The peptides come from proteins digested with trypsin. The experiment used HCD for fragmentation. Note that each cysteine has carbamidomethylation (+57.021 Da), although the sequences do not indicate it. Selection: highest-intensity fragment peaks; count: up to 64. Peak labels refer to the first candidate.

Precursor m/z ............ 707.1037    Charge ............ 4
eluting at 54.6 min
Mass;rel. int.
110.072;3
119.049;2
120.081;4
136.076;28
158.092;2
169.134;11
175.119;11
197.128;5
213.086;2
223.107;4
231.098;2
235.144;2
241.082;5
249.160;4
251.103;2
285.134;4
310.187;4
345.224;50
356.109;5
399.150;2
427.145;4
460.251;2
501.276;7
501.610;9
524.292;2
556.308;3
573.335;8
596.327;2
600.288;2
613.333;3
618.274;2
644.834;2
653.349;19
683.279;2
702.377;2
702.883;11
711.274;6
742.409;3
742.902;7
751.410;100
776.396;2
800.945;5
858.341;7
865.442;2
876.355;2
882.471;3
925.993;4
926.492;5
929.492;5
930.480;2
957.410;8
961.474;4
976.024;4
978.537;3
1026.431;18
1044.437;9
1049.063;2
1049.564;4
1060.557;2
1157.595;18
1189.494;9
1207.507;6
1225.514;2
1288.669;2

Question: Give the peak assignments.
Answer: [(175.119, "y1 +R"), (345.224, "y3 +GL"), (460.251, "y4 +D"), (573.335, "y5 +L"), (702.377, "y6 +E"), (865.442, "y7 +Y"), (596.327, "y10++ +GRL"), (653.349, "y11++ +N"), (702.883, "y12++ +V"), (751.410, "y13++ +P"), (501.276, "y13+++"), (800.945, "y14++ +V"), (882.471, "y15++ +Y"), (925.993, "y16++ +S"), (1049.063, "y18++ +FV"), (876.355, "b7"), (1225.514, "b10 +VSY"), (158.092, "y1-NH3"), (556.308, "y5-NH3"), (1288.669, "y11-NH3"), (644.834, "y11-NH3++"), (742.409, "y13-H2O++"), (742.902, "y13-NH3++"), (241.082, "b2-H2O"), (356.109, "b3-H2O"), (427.145, "b4-H2O"), (711.274, "b6-H2O"), (858.341, "b7-H2O"), (957.410, "b8-H2O"), (1044.437, "b9-H2O"), (1207.507, "b10-H2O"), (231.098, "a2"), (169.134, "int. VP-CO"), (197.128, "int. VP"), (223.107, "int. SY-CO"), (251.103, "int. SY"), (285.134, "int. FH"), (524.292, "int. PVNGR"), (110.072, "H immonium"), (120.081, "F immonium"), (136.076, "Y immonium"), (501.610, "y13+++ M+1"), (926.492, "y16++ M+1"), (1049.564, "y18++ M+1")]

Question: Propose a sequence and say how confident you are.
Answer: EEDAFHFVSYVPVNGRLYELDGLR - 0.99

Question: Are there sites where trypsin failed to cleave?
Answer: Cleavage was missed after R16, for a total of 1.

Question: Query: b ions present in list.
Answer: b7 and b10.

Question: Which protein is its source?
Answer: Ubiquitin carboxyl-terminal hydrolase isozyme L5 (UCHL5, Q9Y5K5), residues 159 to 182.